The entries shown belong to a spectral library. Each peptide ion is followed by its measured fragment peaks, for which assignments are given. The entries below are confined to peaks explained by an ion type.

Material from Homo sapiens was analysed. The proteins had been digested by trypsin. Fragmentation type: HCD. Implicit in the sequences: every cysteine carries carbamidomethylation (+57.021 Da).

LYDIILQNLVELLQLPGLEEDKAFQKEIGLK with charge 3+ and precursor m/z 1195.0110
120.0808	9	Imm-F
129.1023	8	y(1)-18
136.0756	14	Imm-Y
201.1235	8	DI-28 internal
227.1754	11	II internal
229.1185	6	DI internal
242.1496	11	LQ internal
249.1594	19	a(2)
277.1553	13	b(2)
317.2187	10	y(3)
342.2024	17	DII internal
355.2344	8	ILQ internal
392.1816	100	b(3)
430.3026	9	y(4)
455.2856	15	DIIL internal
477.2717	25	a(4)
505.2655	54	b(4)
559.3464	5	y(5)
590.3553	12	a(5)
618.3510	31	b(5)
731.4343	9	b(6)
901.4891	50	y(16)(2+)
958.0301	15	y(17)(2+)
1022.0583	6	y(18)(2+)
1078.6012	11	y(19)(2+)
1086.6189	9	b(9)
1135.1415	7	y(20)(2+)
1161.6934	7	y(10)
1190.6663	5	y(21)-18(2+)
1199.6654	10	y(21)(2+)
1200.1650	19	y(21)(2+) iso1
1249.2014	16	y(22)(2+)
1362.7605	8	y(24)(2+)
1418.2838	6	y(25)-17(2+)
1801.9695	15	y(16)
Confidence: 99%